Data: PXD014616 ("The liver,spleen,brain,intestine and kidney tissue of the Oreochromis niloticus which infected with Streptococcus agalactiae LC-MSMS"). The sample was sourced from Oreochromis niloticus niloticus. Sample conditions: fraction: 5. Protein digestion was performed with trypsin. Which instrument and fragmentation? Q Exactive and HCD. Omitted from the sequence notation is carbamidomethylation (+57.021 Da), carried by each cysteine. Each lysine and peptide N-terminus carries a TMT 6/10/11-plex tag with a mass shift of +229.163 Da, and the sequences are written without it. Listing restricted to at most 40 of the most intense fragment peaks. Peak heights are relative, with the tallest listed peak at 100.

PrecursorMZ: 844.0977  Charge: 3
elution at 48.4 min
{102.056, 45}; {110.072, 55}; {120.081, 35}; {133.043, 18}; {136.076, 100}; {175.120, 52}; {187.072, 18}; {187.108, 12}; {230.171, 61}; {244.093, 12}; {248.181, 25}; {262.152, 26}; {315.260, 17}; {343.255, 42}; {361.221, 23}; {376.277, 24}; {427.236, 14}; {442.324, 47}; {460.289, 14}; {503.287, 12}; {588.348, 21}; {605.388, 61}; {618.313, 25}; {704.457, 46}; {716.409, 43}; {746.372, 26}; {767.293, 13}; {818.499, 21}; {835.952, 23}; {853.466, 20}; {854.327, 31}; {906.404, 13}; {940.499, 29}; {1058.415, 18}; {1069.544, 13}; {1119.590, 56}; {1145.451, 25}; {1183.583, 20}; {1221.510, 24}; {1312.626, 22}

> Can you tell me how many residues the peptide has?
The peptide is 20 residues long.

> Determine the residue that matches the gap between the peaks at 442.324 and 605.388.
The gap equals 163.064 and corresponds to tyrosine (Y), which has a residue mass of 163.063.

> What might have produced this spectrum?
{"LVYVNGEDVENESHQQVVSR": 0.99}

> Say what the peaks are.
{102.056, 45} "imm. E"; {110.072, 55} "imm. H"; {120.081, 35} "?"; {133.043, 18} "?"; {136.076, 100} "imm. Y"; {175.120, 52} "y1"; {187.072, 18} "internal-GE"; {187.108, 12} "internal-VS"; {230.171, 61} "tag ion"; {244.093, 12} "internal-EN"; {248.181, 25} "?"; {262.152, 26} "y2"; {315.260, 17} "a1"; {343.255, 42} "b1"; {361.221, 23} "y3"; {376.277, 24} "?"; {427.236, 14} "y7 2+"; {442.324, 47} "b2"; {460.289, 14} "y4"; {503.287, 12} "?"; {588.348, 21} "y5"; {605.388, 61} "b3"; {618.313, 25} "?"; {704.457, 46} "b4"; {716.409, 43} "y6"; {746.372, 26} "?"; {767.293, 13} "?"; {818.499, 21} "b5"; {835.952, 23} "?"; {853.466, 20} "y7"; {854.327, 31} "?"; {906.404, 13} "?"; {940.499, 29} "y8"; {1058.415, 18} "?"; {1069.544, 13} "y9"; {1119.590, 56} "b8"; {1145.451, 25} "?"; {1183.583, 20} "y10"; {1221.510, 24} "?"; {1312.626, 22} "y11"